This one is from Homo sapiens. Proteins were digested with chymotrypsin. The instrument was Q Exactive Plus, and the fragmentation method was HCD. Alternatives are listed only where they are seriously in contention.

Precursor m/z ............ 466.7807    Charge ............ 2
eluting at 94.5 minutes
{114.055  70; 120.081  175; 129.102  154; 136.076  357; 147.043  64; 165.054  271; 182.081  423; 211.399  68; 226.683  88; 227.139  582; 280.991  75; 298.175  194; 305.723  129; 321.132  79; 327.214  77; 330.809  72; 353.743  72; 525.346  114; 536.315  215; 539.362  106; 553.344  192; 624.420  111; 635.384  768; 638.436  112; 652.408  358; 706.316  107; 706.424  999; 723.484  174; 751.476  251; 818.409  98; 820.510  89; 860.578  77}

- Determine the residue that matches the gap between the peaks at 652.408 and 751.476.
  gap=99.068; residue=valine (V); residue mass=99.068

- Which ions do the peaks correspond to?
  y1 at 182.08, y4 at 536.32, y5 at 635.38, y6 at 706.42, b1 at 114.06, b2 at 227.14, b3 at 298.18, b5 at 553.34, b6 at 652.41, b7 at 751.48, a5 at 525.35, a6 at 624.42, a7 at 723.48, internal AVR at 327.21, Imm-Y at 136.08

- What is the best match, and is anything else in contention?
  1) (ac)-ALAVRVVY (prob. 0.99)

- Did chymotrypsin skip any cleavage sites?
  1 altogether: after L2.

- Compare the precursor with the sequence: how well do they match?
  Error -2.4 ppm vs. calculated m/z 466.7818.

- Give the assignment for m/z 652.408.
  m/z 652.408 is b6: the first 6 residues (ALAVRV), charge 1+.

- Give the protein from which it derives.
  Selenoprotein W (SELENOW, P63302), residues 2 to 9.